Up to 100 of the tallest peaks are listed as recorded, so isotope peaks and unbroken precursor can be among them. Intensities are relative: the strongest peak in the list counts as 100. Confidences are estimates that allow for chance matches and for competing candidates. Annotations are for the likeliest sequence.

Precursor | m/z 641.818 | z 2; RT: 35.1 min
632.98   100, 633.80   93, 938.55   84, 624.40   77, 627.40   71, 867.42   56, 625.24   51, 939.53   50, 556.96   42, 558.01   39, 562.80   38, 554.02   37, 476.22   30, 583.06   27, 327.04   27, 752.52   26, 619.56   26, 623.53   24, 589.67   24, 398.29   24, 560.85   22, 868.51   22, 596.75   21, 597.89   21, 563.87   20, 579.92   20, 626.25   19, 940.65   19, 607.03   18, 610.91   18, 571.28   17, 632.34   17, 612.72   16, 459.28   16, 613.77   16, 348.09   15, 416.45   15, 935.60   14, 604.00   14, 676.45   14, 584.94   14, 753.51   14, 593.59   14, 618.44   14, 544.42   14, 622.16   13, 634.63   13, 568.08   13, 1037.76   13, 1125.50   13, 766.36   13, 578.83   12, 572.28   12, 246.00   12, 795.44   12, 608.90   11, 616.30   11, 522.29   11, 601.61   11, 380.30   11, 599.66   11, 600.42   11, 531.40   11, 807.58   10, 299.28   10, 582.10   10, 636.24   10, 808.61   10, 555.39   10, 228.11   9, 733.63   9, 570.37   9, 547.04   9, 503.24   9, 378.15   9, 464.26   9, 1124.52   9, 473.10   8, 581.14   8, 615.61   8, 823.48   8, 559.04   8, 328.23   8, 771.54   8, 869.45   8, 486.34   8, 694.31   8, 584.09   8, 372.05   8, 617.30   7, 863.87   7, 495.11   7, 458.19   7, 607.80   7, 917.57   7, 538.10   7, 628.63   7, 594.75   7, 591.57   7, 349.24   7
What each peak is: 348.09 (y3); 476.22 (y4); 752.52 (y6); 867.42 (y7); 938.55 (y8); 1037.76 (y9); 1124.52 (y10); 562.80 (y10^2); 246.00 (b3); 416.45 (b5); 531.40 (b6); 694.31 (b7); 807.58 (b8); 935.60 (b9); 458.19 (y4-H2O); 228.11 (b3-H2O); 398.29 (b5-H2O); 676.45 (b7-H2O); 917.57 (b9-H2O); 632.98 (precursor-H2O^2); 753.51 (y6 13C); 868.51 (y7 13C); 939.53 (y8 13C)
Peptide call: SASVADYIQSNK [confident]
Modifications: none
Chemical formula: C54H87N15O21
Calculated mass: 1281.6201 Da
Bond coverage: 8 of 11
Observed mass: 1281.621 Da

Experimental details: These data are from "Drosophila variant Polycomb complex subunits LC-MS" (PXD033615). Sample details: organism: Drosophila melanogaster; material: embryo nuclear extract; time: 12 to 24 h embryos; treatment: bait Pcl; genotype: BioTAP-tagged transgenic line; method: BioTAP-XL affinity purification. Digestion of the proteins employed trypsin. Fragment ions were generated by CID. Low-resolution MS/MS; allow 0.5 m/z on fragment masses.